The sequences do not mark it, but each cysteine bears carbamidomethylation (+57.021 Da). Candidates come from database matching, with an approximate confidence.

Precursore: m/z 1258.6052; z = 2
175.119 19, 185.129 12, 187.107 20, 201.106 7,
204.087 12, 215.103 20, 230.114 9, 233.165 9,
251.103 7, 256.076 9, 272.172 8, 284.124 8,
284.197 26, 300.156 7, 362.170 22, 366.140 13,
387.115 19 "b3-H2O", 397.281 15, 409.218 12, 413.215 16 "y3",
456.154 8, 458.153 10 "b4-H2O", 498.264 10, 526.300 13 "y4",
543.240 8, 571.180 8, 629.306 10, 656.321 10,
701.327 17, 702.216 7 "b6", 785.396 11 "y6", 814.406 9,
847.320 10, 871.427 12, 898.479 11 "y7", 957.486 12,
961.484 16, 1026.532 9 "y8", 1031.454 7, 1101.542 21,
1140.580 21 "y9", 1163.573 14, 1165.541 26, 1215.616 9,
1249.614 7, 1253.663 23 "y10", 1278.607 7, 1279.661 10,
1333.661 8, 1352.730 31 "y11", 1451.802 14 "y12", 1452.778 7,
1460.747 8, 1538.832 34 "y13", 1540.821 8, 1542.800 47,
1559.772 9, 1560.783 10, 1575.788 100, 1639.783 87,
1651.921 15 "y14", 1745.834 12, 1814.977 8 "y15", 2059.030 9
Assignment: M(+15.99)PCAED(-18.01)YLSVVLNQLCVLHEK (0.50); else M(+15.99)PCAE(-18.01)DYLSVVLNQLCVLHEK (0.15)
The peaks do not settle the modification site.
Observed mass: 2515.196 Da

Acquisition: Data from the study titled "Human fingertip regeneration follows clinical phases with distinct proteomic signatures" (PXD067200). Derived from Homo sapiens. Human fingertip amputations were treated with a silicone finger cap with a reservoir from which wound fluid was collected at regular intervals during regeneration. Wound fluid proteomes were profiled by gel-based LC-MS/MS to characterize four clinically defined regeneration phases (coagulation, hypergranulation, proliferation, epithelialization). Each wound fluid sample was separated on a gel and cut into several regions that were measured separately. Wound fluid proteins separated by gel; gel regions excised, reduced, alkylated, in-gel trypsin digested; retention time peptide standards spiked; nano-LC with trap column, 90 min gradient; Q Exactive HF data-dependent acquisition, label-free. Conditions of this sample: material: wound fluid; clinical group: fingertip amputation wound; treatment: silicone finger cap. The enzyme used for digestion was trypsin. Data acquired on Q Exactive HF.